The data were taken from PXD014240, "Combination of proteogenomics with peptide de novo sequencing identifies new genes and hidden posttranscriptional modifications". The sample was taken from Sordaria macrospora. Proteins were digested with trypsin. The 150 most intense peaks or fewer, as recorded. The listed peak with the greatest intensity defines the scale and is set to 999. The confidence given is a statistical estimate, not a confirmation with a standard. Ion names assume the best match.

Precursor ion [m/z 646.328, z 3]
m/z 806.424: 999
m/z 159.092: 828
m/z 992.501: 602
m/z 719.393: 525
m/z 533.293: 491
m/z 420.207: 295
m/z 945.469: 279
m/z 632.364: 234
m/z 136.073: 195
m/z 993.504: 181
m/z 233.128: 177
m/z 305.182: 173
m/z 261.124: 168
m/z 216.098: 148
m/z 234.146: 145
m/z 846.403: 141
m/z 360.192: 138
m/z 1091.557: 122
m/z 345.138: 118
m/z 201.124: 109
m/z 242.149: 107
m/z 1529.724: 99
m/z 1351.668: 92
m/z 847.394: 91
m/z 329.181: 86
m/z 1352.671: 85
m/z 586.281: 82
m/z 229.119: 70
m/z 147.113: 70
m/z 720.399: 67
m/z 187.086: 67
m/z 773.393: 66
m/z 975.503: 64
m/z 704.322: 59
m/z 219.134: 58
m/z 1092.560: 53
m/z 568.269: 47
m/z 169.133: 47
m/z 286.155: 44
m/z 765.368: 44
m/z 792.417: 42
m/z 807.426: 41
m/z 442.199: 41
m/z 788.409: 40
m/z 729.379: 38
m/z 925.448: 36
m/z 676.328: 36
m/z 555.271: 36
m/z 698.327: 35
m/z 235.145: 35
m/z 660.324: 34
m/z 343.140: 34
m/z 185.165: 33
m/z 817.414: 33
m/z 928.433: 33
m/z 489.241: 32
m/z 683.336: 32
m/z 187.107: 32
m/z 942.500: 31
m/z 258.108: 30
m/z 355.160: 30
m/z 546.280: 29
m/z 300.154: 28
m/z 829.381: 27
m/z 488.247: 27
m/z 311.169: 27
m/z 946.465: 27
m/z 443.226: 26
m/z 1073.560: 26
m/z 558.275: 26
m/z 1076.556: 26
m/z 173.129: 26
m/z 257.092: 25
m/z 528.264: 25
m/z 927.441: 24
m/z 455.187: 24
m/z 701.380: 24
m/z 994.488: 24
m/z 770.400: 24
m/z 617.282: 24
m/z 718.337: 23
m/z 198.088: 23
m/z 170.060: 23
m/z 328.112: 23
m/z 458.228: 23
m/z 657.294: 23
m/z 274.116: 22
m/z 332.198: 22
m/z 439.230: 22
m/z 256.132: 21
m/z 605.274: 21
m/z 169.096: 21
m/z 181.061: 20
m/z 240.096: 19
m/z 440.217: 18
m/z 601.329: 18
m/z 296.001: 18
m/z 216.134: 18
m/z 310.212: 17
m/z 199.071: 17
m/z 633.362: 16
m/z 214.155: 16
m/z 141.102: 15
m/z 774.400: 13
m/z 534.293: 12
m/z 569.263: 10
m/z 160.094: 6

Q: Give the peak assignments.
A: 136.07 -> imm. Y, 147.11 -> y1, 159.09 -> imm. W, 160.09 -> imm. W 13C, 169.10 -> int SV-H2O, 173.13 -> int IS-CO, 187.11 -> int SV, 198.09 -> int SQ-H2O, 201.12 -> int IS, 214.16 -> a3, 216.10 -> int SQ, 216.13 -> y2-H2O, 229.12 -> int ID, 233.13 -> int PY-CO, 234.15 -> y2, 240.10 -> int QE-H2O, 242.15 -> b3, 258.11 -> int QE, 261.12 -> int PY, 274.12 -> int WS, 286.16 -> int VW, 300.15 -> int IDA, 305.18 -> y3, 311.17 -> b4-H2O, 329.18 -> b4, 345.14 -> int SQE, 355.16 -> int QEP, 360.19 -> int PYV, 420.21 -> y4, 439.23 -> b5-H2O, 440.22 -> b5-NH3, 488.25 -> y9-NH3++, 533.29 -> y5, 534.29 -> y5 13C, 546.28 -> y10++, 568.27 -> b6-H2O, 569.26 -> b6-NH3, 586.28 -> b6, 632.36 -> y6, 633.36 -> y6 13C, 683.34 -> b7, 701.38 -> y7-H2O, 719.39 -> y7, 720.40 -> y7 13C, 788.41 -> y8-H2O, 806.42 -> y8, 807.43 -> y8 13C, 829.38 -> b8-NH3, 846.40 -> b8, 927.44 -> b9-H2O, 928.43 -> b9-NH3, 945.47 -> b9, 946.47 -> b9 13C, 992.50 -> y9, 993.50 -> y9 13C, 1073.56 -> y10-H2O, 1091.56 -> y10, 1092.56 -> y10 13C, 1351.67 -> y12, 1352.67 -> y12 13C

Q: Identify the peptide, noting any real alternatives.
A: GAISQEPYVWSSVIDASK
Probability correct: 0.99

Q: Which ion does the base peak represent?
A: Peak at m/z 806.424, assigned y8: the last 8 residues (SSVIDASK), charge 1+.